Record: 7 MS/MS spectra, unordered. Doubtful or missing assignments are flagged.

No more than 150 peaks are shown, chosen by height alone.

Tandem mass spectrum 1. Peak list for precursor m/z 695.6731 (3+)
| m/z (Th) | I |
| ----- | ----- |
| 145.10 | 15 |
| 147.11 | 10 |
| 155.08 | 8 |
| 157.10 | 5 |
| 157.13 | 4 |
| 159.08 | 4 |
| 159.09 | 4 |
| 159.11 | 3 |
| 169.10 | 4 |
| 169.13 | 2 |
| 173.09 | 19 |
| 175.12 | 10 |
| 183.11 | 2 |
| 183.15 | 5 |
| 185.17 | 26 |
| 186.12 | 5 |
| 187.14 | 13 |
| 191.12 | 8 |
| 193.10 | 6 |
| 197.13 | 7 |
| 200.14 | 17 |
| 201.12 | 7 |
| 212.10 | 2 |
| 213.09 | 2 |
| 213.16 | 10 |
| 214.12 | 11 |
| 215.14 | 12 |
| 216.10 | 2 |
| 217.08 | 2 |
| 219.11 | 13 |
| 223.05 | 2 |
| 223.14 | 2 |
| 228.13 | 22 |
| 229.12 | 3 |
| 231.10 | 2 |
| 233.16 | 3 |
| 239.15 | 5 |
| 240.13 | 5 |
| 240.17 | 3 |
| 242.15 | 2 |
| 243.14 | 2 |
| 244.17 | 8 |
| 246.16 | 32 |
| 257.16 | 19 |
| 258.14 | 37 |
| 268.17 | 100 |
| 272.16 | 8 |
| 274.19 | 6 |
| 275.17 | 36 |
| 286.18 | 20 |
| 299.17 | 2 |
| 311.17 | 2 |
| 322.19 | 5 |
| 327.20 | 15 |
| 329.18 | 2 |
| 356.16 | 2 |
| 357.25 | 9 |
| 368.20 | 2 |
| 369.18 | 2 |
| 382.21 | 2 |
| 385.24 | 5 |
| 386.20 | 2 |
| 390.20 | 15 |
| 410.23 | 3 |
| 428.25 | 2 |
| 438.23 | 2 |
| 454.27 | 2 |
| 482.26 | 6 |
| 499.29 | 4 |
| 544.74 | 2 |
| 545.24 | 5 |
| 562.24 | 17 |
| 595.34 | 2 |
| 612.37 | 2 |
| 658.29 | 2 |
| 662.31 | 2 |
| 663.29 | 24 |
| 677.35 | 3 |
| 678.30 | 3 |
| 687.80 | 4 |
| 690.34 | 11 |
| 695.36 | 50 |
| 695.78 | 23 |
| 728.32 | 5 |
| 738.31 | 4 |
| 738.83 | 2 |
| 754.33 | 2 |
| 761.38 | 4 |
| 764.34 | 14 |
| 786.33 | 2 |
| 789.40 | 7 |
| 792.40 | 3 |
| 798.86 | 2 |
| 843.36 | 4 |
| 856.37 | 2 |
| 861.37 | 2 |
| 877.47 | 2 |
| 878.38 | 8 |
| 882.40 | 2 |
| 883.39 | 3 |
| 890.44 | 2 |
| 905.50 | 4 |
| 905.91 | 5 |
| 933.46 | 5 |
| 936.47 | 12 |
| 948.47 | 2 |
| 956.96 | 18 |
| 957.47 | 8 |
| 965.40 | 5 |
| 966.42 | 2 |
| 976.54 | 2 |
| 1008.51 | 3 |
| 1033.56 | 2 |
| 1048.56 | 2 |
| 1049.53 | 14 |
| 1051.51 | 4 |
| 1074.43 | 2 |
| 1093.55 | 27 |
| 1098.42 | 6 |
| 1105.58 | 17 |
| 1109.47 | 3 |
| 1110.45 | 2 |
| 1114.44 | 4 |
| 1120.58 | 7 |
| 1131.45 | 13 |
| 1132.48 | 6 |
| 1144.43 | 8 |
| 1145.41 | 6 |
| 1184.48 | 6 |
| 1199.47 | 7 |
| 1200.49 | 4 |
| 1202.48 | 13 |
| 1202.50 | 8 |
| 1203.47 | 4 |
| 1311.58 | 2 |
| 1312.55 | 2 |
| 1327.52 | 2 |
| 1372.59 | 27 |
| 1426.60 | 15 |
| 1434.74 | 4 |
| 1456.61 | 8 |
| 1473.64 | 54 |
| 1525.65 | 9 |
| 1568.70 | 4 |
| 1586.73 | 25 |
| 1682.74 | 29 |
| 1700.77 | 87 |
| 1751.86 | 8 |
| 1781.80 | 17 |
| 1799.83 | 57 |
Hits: no peptide assigned

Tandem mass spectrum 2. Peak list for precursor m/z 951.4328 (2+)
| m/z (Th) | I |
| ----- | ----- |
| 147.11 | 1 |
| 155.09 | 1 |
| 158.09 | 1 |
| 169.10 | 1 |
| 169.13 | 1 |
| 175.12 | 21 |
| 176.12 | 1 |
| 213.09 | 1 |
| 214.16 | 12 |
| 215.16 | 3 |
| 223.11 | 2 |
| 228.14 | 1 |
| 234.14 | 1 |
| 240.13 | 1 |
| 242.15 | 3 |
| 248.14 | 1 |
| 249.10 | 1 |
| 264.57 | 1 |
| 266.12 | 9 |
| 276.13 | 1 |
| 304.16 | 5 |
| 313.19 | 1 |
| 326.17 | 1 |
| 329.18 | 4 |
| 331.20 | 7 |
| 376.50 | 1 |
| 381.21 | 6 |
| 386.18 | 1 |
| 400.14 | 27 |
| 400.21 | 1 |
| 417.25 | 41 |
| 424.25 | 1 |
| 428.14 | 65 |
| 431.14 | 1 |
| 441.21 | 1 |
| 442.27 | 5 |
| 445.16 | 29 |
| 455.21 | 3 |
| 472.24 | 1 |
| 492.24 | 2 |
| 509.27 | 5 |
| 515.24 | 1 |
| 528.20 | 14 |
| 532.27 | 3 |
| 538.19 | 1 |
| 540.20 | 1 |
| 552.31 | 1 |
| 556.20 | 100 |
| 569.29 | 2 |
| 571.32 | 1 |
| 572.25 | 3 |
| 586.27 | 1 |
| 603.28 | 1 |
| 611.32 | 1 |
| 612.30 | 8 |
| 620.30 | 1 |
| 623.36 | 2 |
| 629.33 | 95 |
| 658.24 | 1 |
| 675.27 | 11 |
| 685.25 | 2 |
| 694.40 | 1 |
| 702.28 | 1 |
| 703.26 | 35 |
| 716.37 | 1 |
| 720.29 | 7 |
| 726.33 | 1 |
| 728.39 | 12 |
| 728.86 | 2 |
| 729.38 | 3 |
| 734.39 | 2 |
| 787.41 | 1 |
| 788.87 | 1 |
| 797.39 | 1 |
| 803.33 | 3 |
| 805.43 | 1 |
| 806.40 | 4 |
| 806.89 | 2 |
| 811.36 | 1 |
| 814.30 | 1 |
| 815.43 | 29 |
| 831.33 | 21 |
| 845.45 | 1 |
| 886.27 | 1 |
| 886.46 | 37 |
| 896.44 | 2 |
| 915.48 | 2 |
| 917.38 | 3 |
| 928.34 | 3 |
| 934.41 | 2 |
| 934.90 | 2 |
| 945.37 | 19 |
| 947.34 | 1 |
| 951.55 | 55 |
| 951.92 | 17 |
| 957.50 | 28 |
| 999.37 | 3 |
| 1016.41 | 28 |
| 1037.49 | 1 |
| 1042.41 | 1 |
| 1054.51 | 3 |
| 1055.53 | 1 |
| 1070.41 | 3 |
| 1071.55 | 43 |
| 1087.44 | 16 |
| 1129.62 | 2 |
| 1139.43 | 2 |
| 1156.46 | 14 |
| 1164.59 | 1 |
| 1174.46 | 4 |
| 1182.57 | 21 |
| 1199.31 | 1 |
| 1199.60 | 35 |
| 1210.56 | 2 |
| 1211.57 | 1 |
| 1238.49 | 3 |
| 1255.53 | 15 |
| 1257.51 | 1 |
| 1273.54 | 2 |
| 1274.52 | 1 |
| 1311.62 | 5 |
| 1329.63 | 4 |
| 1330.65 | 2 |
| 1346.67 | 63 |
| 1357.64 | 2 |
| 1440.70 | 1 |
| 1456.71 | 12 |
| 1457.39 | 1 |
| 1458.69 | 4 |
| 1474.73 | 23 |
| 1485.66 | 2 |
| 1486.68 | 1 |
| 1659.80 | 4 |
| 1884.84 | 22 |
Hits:
#1 C[+39.9949]FHQFQNAASVPDLER - likely, 75%
Interpreted peaks:
* 556.20 = b4
* 629.33 = y5
* 428.14 = b3
* 1346.67 = y12
* 1071.55 = y10
* 417.25 = y3
* 886.46 = y8
* 1199.60 = y11
* 703.26 = b5
* 815.43 = y7
* 957.50 = y9
* 1016.41 = b8
* 400.14 = a3
* 1474.73 = y13
* 831.33 = b6
* 175.12 = y1
* 1182.57 = y11-NH3
* 945.37 = b7
* 1087.44 = b9
* 1255.53 = b11-H2O
* 528.20 = a4
* 1156.46 = b10-H2O
* 728.39 = y6
* 1456.71 = y13-H2O
* 675.27 = a5
* 266.12 = int. HQ
* 612.30 = y5-NH3
* 304.16 = y2
* 329.18 = int. AASV
* 1174.46 = b10
* 806.40 = y14 2+
* 928.34 = b7-NH3
* 532.27 = y4
* 917.38 = a7
* 1070.41 = b9-NH3
* 999.37 = b8-NH3
* 1054.51 = y10-NH3
* 803.33 = a6
* 1273.54 = b11
* 728.86 = y13-H2O 2+
* 276.13 = int. QF
* 158.09 = y1-NH3
* 515.24 = y4-NH3
* 538.19 = b4-H2O
* 326.17 = int. PDL
* 814.30 = b6-NH3
* 797.39 = y14-H2O 2+
* 611.32 = y5-H2O
* 248.14 = int. QF-CO
* 176.12 = y1 iso1
* 213.09 = int. PD

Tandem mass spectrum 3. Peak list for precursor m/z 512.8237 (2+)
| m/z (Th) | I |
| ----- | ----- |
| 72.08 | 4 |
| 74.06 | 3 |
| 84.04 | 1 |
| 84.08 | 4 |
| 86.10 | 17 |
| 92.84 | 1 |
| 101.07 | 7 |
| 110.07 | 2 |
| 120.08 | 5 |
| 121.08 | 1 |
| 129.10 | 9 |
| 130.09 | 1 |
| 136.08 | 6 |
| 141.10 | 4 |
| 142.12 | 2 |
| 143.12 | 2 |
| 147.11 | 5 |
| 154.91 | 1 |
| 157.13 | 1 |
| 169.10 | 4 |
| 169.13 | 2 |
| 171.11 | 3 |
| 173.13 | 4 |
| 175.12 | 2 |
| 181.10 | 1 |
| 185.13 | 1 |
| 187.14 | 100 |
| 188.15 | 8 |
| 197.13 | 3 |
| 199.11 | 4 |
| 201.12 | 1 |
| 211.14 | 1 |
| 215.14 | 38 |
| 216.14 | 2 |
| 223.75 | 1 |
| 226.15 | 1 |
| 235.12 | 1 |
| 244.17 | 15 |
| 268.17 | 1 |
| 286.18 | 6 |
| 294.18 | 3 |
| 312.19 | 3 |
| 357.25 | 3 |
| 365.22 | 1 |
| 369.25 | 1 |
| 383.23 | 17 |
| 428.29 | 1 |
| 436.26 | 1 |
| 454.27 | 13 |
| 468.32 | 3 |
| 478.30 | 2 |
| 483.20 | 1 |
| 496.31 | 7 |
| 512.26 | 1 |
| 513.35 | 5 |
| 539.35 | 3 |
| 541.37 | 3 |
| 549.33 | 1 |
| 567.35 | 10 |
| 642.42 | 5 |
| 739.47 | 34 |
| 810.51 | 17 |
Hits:
#1 TIAPTLAIPK - confident, 99%
Modified residues: none | Calculated mass: 1023.6328 Da | Precursor mass error: +0.0 ppm | Bonds covered: 8 of 9 | Protein match: acetyl-CoA C-acetyltransferase (BJF96_g4310, A0A2J8ECN1) | Protein's organism: Verticillium dahliae
Interpreted peaks:
* 187.14 = a2
* 215.14 = b2
* 739.47 = y7
* 810.51 = y8
* 383.23 = b4
* 86.10 = imm L/I
* 244.17 = y2
* 129.10 = y1-H2O
* 188.15 = a2 iso1
* 496.31 = int. PTLAI
* 286.18 = b3
* 642.42 = y6
* 147.11 = y1
* 141.10 = int. AP-CO
* 169.10 = int. AP
* 84.08 = imm K-NH3
* 199.11 = int. PT
* 171.11 = int. PT-CO
* 312.19 = int. PTL
* 294.18 = int. PTL-H2O
* 74.06 = a1
* 197.13 = b2-H2O
* 357.25 = y3
* 541.37 = y5
* 216.14 = b2 iso1
* 268.17 = b3-H2O
* 428.29 = y4
* 130.09 = y1-NH3
* 226.15 = y2-H2O
* 365.22 = b4-H2O
* 211.14 = int. IP
* 181.10 = int. PT-H2O

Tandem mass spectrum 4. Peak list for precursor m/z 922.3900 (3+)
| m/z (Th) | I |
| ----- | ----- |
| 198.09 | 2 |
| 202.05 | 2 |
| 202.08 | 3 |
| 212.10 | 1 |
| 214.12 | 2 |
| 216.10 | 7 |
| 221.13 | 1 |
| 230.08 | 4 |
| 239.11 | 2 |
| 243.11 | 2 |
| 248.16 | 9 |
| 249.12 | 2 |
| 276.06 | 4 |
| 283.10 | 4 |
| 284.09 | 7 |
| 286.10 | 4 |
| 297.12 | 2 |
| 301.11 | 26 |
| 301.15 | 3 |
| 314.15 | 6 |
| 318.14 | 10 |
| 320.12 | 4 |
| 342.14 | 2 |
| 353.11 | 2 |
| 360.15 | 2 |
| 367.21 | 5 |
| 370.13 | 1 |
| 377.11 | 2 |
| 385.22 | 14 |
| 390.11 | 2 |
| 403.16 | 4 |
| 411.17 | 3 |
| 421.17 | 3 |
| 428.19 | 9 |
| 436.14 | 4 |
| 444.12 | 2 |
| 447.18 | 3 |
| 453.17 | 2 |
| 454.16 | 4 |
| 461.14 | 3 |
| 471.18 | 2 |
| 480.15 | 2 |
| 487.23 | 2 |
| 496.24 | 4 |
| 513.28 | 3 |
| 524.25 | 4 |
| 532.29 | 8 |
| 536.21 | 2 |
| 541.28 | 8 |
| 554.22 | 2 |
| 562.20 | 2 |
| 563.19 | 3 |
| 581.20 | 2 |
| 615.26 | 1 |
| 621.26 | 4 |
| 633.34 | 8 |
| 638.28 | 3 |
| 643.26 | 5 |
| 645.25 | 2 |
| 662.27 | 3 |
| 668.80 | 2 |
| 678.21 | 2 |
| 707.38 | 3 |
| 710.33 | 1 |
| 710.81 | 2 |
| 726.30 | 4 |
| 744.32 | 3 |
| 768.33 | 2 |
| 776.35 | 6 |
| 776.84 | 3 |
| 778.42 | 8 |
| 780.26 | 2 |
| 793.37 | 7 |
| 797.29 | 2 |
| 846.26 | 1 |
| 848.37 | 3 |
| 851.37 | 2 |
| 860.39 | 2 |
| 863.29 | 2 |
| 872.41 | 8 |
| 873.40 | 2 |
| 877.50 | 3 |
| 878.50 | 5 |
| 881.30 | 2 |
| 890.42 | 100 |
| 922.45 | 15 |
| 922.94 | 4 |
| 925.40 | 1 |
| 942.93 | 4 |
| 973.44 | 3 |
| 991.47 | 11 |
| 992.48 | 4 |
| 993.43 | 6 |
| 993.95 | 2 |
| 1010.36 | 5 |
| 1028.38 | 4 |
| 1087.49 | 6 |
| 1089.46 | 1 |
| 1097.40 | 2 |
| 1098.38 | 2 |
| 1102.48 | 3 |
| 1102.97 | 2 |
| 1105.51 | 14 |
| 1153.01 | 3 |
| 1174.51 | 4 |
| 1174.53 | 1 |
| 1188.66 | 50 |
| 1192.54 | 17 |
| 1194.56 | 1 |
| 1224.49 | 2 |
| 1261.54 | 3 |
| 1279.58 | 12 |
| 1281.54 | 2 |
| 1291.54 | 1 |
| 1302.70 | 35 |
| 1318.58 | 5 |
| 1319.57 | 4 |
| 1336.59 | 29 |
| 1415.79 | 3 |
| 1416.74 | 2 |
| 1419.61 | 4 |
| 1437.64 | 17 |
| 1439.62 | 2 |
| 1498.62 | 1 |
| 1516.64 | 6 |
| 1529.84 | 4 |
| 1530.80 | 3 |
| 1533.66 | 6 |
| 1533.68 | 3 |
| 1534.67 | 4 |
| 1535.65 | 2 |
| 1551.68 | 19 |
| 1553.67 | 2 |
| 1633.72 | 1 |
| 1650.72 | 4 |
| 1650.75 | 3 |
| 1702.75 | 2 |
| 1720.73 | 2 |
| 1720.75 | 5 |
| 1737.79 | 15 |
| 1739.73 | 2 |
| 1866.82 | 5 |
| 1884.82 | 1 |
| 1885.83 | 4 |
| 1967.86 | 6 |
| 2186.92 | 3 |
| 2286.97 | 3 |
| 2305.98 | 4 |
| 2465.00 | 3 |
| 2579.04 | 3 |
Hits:
#1 ANDC[+57.0215]TW[+31.9898]TFSVNTGSSNTPC[+57.0215]TFHTK - probable, 90%
Modified residues: carbamidomethylation on C4, dioxidation on W6 and carbamidomethylation on C19 | Calculated mass: 2764.1493 Da | Precursor mass error: -0.4 ppm | Bonds covered: 20 of 23 | Protein match: Small secreted protein (BJF96_g6691, A0A2J8D9Z8) | Protein's organism: Verticillium dahliae
Interpreted peaks:
* 890.42 = y7
* 1336.59 = y12
* 301.11 = b3
* 1551.68 = y14
* 1192.54 = y10
* 1437.64 = y13
* 1737.79 = y16
* 1105.51 = y9
* 385.22 = y3
* 1279.58 = y11
* 991.47 = y8
* 248.16 = y2
* 872.41 = y7-H2O
* 633.34 = y5
* 532.29 = y4
* 216.10 = int. NT
* 284.09 = b3-NH3
* 793.37 = y6
* 776.35 = y14 2+
* 1087.49 = y9-H2O
* 1318.58 = y12-H2O
* 643.26 = int. PC[+57.0215]TFH
* 1010.36 = b8-H2O
* 1720.75 = y16-NH3
* 367.21 = y3-H2O
* 320.12 = int. TW[+31.9898]
* 403.16 = int. TW[+31.9898]T-H2O
* 283.10 = b3-H2O
* 1028.38 = b8
* 276.06 = int. DC[+57.0215]
* 230.08 = int. ND
* 942.93 = y17 2+
* 1319.57 = y12-H2O iso1
* 2186.92 = y19-NH3
* 461.14 = b4
* 421.17 = int. TW[+31.9898]T
* 1533.68 = y14-H2O
* 1650.75 = y15
* 1153.01 = y20 2+
* 202.08 = int. SN
* 1102.48 = y19 2+
* 301.15 = int. SVN
* 198.09 = int. NT-H2O
* 873.40 = y7-NH3
* 863.29 = b7-H2O
* 1281.54 = y22-H2O 2+
* 487.23 = y8-H2O 2+
* 239.11 = int. HT
* 1097.40 = b9-H2O
* 881.30 = b7
* 562.20 = b5
* 214.12 = int. VN
* 480.15 = int. C[+57.0215]TW[+31.9898]
* 554.22 = int. W[+31.9898]TFS
* 377.11 = int. DC[+57.0215]T
* 668.80 = y12 2+
* 444.12 = b4-NH3
* 390.11 = int. NDC[+57.0215]
* 780.26 = b6
* 249.12 = int. TF
* 710.81 = y13-NH3 2+
* 360.15 = int. NTGS
* 581.20 = int. C[+57.0215]TW[+31.9898]T
* 860.39 = y16-H2O 2+
* 1098.38 = b9-NH3
* 1174.53 = y10-H2O
* 1633.72 = y15-NH3
* 710.33 = y13-H2O 2+
* 221.13 = int. TF-CO

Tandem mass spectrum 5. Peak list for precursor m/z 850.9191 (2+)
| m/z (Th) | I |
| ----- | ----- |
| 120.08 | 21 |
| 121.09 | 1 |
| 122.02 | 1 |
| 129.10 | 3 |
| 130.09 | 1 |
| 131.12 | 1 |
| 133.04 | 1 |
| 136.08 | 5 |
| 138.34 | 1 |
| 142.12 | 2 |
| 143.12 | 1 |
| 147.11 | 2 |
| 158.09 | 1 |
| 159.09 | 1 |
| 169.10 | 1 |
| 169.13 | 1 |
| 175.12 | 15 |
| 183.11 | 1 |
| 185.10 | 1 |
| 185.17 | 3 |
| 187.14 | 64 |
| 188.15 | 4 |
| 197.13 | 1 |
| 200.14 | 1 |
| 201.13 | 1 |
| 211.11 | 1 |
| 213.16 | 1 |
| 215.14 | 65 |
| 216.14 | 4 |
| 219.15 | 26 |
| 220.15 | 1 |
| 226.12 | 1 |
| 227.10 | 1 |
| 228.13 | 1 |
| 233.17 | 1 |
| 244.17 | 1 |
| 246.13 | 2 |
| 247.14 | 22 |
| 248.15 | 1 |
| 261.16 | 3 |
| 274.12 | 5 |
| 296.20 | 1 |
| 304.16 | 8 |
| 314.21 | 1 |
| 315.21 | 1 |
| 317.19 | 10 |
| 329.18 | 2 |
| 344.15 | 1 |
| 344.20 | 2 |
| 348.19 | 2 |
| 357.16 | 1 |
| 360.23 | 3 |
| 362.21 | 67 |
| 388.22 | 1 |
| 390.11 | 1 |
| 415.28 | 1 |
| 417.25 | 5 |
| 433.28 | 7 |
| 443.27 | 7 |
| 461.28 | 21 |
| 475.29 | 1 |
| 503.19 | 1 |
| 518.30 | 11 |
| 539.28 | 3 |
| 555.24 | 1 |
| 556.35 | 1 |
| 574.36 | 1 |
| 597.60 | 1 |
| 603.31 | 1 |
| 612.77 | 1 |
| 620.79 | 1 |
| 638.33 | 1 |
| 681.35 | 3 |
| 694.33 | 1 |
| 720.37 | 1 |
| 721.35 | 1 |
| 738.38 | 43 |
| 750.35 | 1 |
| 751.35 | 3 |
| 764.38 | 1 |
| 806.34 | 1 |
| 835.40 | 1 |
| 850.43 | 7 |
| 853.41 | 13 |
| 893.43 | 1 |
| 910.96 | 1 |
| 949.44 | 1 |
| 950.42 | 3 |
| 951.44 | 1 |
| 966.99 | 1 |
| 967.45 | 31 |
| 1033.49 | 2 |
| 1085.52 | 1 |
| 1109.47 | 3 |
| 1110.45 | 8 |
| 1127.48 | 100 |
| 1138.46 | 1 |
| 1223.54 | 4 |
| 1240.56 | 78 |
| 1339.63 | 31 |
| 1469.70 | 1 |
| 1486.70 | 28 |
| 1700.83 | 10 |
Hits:
#1 TIFVIC[+57.0215]NDGYTIER - confident, 99%
Modified residues: carbamidomethylation on C6 | Calculated mass: 1699.8240 Da | Precursor mass error: -0.2 ppm | Bonds covered: 12 of 13 | Protein match: Pyruvate decarboxylase (BJF96_g10023, A0A2J8D0J1) | Protein's organism: Verticillium dahliae
Interpreted peaks:
* 1127.48 = y9
* 1240.56 = y10
* 362.21 = b3
* 215.14 = b2
* 187.14 = a2
* 738.38 = y6
* 1339.63 = y11
* 967.45 = y8
* 1486.70 = y12
* 219.15 = int. FV-CO
* 247.14 = int. FV
* 120.08 = imm F
* 461.28 = b4
* 175.12 = y1
* 853.41 = y7
* 518.30 = y4
* 1700.83 = precursor
* 304.16 = y2
* 1110.45 = y9-NH3
* 443.27 = b4-H2O
* 433.28 = a4
* 136.08 = imm Y
* 417.25 = y3
* 274.12 = int. IC[+57.0215]
* 216.14 = b2 iso1
* 1223.54 = y10-NH3
* 188.15 = a2 iso1
* 261.16 = int. IF
* 1109.47 = y9-H2O
* 681.35 = y5
* 360.23 = int. IFV
* 950.42 = y8-NH3
* 185.17 = int. VI-CO
* 344.20 = b3-H2O
* 246.13 = int. IC[+57.0215]-CO
* 197.13 = b2-H2O
* 248.15 = int. FV iso1
* 133.04 = imm C(cam)
* 220.15 = int. FV-CO iso1
* 503.19 = int. IC[+57.0215]ND
* 213.16 = int. VI
* 233.17 = int. IF-CO
* 835.40 = y7-H2O
* 720.37 = y6-H2O
* 556.35 = b5-H2O
* 390.11 = int. C[+57.0215]ND
* 574.36 = b5
* 555.24 = y9-H2O 2+
* 721.35 = y6-NH3
* 158.09 = y1-NH3
* 949.44 = y8-H2O
* 121.09 = imm F iso1

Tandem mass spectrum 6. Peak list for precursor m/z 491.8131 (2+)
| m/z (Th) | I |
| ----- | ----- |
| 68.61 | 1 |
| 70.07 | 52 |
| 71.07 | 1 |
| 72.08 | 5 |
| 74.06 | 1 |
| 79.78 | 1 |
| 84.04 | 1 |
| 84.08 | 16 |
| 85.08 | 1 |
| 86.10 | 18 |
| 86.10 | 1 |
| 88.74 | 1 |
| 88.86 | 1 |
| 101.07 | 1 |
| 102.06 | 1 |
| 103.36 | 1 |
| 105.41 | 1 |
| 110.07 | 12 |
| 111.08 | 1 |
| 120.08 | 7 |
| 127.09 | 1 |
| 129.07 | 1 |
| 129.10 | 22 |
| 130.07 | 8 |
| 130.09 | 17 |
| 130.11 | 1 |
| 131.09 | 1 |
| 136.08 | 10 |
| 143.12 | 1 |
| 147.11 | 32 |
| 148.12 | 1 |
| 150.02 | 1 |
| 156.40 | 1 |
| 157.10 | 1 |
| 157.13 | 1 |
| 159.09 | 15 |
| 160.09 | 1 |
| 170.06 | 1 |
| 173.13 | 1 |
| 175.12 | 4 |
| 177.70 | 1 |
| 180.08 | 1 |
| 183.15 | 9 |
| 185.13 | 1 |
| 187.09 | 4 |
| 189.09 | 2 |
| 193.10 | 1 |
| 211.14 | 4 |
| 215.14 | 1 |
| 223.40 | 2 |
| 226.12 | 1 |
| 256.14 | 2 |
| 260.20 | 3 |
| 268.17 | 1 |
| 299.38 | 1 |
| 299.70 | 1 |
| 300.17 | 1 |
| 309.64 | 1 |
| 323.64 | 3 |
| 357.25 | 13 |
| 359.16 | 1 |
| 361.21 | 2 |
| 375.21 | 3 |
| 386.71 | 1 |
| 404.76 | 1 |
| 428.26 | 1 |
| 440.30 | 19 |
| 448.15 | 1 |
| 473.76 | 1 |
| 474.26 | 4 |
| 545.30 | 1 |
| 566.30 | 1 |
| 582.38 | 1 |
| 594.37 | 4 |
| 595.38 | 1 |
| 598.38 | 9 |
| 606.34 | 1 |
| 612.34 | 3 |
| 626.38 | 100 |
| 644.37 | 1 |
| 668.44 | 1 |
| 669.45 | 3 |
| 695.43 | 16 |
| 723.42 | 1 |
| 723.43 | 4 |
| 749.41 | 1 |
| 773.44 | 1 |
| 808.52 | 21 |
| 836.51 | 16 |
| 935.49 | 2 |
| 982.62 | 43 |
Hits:
#1 [+57.0215]-RLLWPIK - unlikely, 25%
Interpreted peaks:
* 626.38 = b4
* 70.07 = imm P
* 982.62 = precursor
* 147.11 = y1
* 129.10 = y1-H2O
* 808.52 = a6
* 440.30 = b3
* 86.10 = imm L/I
* 130.09 = y1-NH3
* 84.08 = imm K-NH3
* 695.43 = a5
* 836.51 = b6
* 159.09 = imm W
* 357.25 = y3
* 598.38 = a4
* 183.15 = int. PI-CO
* 723.43 = b5
* 211.14 = int. PI
* 260.20 = y2
* 130.11 = y1-H2O iso1
* 160.09 = imm W iso1
* 148.12 = y1 iso1
* 131.09 = y1-NH3 iso1
* 71.07 = imm P iso1
* 85.08 = imm K-NH3 iso1

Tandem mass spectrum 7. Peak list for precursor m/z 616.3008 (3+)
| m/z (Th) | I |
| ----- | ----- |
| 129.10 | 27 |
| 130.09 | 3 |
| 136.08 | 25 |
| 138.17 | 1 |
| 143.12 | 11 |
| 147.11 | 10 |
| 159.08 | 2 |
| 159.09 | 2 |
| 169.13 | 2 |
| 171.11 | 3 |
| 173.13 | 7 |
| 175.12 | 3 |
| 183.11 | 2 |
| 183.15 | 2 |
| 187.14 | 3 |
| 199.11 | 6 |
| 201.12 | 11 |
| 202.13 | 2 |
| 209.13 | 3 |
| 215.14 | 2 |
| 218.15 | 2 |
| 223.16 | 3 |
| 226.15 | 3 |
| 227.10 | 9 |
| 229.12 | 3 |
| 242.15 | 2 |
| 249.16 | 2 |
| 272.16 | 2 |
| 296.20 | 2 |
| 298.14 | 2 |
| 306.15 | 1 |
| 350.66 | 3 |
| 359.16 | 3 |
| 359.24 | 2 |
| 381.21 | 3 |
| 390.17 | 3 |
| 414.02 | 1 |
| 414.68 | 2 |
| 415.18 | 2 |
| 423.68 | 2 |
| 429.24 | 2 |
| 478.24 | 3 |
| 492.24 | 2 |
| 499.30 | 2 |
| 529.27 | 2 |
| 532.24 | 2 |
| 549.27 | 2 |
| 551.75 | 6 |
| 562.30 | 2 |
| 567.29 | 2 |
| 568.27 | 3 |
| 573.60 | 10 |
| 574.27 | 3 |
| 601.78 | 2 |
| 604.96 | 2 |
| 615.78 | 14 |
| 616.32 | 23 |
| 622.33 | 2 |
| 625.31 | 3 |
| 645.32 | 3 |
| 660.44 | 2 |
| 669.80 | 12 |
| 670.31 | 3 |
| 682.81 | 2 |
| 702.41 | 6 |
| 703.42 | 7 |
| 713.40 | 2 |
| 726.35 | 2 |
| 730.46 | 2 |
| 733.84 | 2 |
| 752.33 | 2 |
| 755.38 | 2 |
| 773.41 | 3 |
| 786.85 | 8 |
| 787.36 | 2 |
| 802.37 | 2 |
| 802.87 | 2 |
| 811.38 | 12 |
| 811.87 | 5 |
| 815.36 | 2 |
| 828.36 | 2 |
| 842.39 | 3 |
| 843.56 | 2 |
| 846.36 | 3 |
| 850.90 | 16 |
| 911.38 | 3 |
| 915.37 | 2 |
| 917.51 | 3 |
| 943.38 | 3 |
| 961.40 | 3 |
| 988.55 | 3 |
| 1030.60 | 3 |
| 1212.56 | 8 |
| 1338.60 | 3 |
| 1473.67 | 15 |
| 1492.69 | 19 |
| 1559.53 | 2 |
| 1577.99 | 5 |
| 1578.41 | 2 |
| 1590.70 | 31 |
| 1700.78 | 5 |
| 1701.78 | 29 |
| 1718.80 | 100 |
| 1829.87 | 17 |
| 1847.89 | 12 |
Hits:
#1 KPEYAALIDEAVQYAK, carrying a calcium ion in place of two protons (+37.947 Da) at an undetermined site - probable, 90%
Protein match: Transaldolase (BJF96_g5255, A0A444RSW9) | Protein's organism: Verticillium dahliae
Interpreted peaks:
* 1718.80 = y15
* 1701.78 = y15-NH3
* 129.10 = y1-H2O
* 136.08 = imm Y
* 1492.69 = y13
* 850.90 = b15 2+
* 811.38 = y14 2+
* 201.12 = y2-NH3
* 143.12 = int. AV-CO
* 573.60 = y15 3+
* 147.11 = y1
* 227.10 = int. PE
* 199.11 = int. PE-CO
* 1700.78 = b15
* 943.38 = y8-H2O
* 171.11 = int. AV
* 846.36 = y7
* 229.12 = int. ID
* 381.21 = y3
* 226.15 = b2
* 842.39 = b15-NH3 2+
* 390.17 = int. PEY
* 773.41 = b7
* 130.09 = y1-NH3
* 209.13 = b2-NH3
* 645.32 = int. PEYAAL
* 1338.60 = b12
* 961.40 = y8
* 815.36 = b14 2+
* 802.37 = y14-H2O 2+
* 828.36 = y7-H2O
* 414.68 = y7-H2O 2+
* 802.87 = y14-H2O 2+ iso1
* 218.15 = y2
* 492.24 = y4-NH3
* 423.68 = y7 2+
* 733.84 = b13 2+
* 415.18 = y7-NH3 2+
* 202.13 = y2-NH3 iso1
* 306.15 = int. YAA

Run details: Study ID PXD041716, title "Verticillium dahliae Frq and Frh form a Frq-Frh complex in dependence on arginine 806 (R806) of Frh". Origin (species): Verticillium dahliae JR2. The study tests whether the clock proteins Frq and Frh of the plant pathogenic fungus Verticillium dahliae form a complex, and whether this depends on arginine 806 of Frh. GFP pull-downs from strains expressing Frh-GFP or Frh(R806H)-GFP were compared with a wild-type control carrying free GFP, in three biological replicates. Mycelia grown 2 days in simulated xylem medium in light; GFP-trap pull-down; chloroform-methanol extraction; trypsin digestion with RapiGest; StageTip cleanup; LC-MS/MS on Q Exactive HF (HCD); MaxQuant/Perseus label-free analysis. The digest was prepared with trypsin. Recorded on Q Exactive HF. Where isotope peaks gave a fragment's charge, it was converted to its singly charged m/z.